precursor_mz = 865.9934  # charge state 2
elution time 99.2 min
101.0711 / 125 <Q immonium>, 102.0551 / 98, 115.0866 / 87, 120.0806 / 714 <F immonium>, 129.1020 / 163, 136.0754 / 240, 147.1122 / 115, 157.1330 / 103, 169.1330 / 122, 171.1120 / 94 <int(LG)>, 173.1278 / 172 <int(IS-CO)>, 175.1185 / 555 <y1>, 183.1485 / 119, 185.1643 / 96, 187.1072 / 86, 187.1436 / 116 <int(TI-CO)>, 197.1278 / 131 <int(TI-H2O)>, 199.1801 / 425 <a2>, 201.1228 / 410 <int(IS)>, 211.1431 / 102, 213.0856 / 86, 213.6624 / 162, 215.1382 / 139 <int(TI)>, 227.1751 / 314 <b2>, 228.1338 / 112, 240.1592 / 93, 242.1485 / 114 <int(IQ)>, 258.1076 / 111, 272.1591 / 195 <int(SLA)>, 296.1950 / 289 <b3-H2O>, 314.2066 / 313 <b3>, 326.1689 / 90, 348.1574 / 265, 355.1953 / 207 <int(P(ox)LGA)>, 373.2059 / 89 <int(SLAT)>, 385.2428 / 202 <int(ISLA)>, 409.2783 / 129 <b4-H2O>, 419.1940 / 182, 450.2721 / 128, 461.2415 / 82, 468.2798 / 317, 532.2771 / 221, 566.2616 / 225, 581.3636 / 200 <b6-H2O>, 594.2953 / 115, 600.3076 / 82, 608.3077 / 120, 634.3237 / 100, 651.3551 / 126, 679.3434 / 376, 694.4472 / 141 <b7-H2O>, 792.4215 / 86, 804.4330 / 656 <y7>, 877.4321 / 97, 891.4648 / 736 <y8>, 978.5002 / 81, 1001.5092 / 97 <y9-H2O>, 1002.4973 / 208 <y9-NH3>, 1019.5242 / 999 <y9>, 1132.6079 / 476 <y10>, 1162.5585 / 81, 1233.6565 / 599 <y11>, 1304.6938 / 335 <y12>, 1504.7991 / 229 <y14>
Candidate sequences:
1. IISLATIQSP(ox)LGAQFR 0.30

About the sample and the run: Protease: trypsin. The experiment used Q Exactive HF as its mass spectrometer.